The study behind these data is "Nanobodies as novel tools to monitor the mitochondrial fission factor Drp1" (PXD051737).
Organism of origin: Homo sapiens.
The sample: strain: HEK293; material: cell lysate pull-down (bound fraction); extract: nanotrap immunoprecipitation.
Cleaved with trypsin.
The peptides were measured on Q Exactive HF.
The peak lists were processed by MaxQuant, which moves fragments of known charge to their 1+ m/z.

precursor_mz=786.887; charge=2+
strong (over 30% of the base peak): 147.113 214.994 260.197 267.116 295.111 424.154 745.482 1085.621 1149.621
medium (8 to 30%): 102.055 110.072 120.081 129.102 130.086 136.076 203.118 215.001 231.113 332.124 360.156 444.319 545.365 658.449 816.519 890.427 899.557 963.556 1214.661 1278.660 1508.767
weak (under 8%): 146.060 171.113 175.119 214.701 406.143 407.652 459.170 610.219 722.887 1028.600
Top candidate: M[+15.9949]FEGEM[+15.9949]ASLTAILK - high
Molecular formula: C68H113N15O23S2; Calculated monoisotopic mass: 1571.7575 Da; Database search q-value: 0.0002; From protein: Ketosamine-3-kinase (FN3KRP, Q9HA64); Position in protein: 51-64; Observed mass: 1571.759 Da; Stretches of unproven order: M1-F2, G4-E5, A11-I12
Annotation: 267.12 a2, 295.11 b2, 424.15 b3, 1149.62 y11, 147.11 y1, 260.20 y2, 745.48 y7, 1085.62 y11-CH4SO, 1278.66 y12, 120.08 Imm-F, 963.56 y9, 129.10 y1-H2O, 1214.66 y12-CH4SO, 658.45 y6, 545.37 y5, 102.06 Imm-E, 816.52 y8, 130.09 y1-NH3, 360.16 b3-CH4SO, 231.11 b2-CH4SO, 444.32 y4, 899.56 y9-CH4SO, 610.22 b5, 406.14 b3-H2O, 1028.60 y10-CH4SO